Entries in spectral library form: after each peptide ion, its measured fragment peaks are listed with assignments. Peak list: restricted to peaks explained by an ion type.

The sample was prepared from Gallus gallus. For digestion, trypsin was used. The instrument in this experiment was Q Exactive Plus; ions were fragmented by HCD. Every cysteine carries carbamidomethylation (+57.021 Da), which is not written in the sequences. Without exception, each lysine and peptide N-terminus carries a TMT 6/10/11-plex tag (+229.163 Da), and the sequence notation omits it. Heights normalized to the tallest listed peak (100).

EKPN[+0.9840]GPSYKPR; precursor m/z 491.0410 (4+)
112.087	4	imm R-NH3
136.076	6	imm Y
175.118	11	y1
230.170	35	intact tag
255.144	10	y2-NH3
272.171	10	y2
331.216	4	a1
358.738	9	b2++
359.209	7	b1
455.319	4	internal KP
464.777	90	b4++
488.788	6	y6++
493.288	11	b5++
517.302	100	y7++
534.984	4	y10+++
563.996	14	b9+++
574.817	6	y8++
585.329	4	b7++
623.341	8	y9++
1033.592	4	y7
Probability correct: 99%

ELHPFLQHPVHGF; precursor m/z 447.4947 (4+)
101.071	2	imm Q
110.071	100	imm H
120.081	26	imm F
166.086	9	y1
195.088	5	internal HG
217.133	12	internal PF-CO
223.108	5	y2
230.170	5	intact tag
237.134	4	internal VH
245.128	9	internal PF
278.647	4	y5++
305.180	6	b3++
331.217	5	a1
334.186	5	internal HPV
353.707	3	b4++
358.211	4	internal PFL
359.212	25	b1
360.167	13	y3
427.241	9	b5++
444.301	7	a2
472.296	21	b2
483.783	4	b6++
486.270	2	internal PFLQ
547.812	6	b7++
556.287	5	y5
581.361	6	a3
609.356	19	b3
623.330	3	internal PFLQH
Probability correct: 99%

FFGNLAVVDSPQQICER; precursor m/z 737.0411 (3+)
120.081	13	imm F
175.119	62	y1
226.118	13	internal PQ
230.170	71	intact tag
354.176	10	internal PQQ
464.191	13	y3
465.727	13	y7++
577.278	12	y4
581.328	12	b3
695.370	100	b4
705.342	11	y5
780.459	15	a5
808.455	42	b5
879.491	71	b6
930.444	42	y7
978.556	21	b7
1017.473	30	y8
1132.502	28	y9
1231.577	13	y10
Probability correct: 90%

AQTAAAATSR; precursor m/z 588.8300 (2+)
112.088	21	imm R-NH3
158.092	30	y1-NH3
175.119	80	y1
230.171	100	intact tag
245.124	33	y2-NH3
273.212	34	a1
301.206	46	b1
346.171	15	y3-NH3
429.266	49	b2
530.313	25	b3
579.824	74	precursor-H2O++
601.350	47	b4
647.347	34	y7
672.384	69	b5
743.422	83	b6
748.390	48	y8
814.465	72	b7
876.451	47	y9
Probability correct: 99%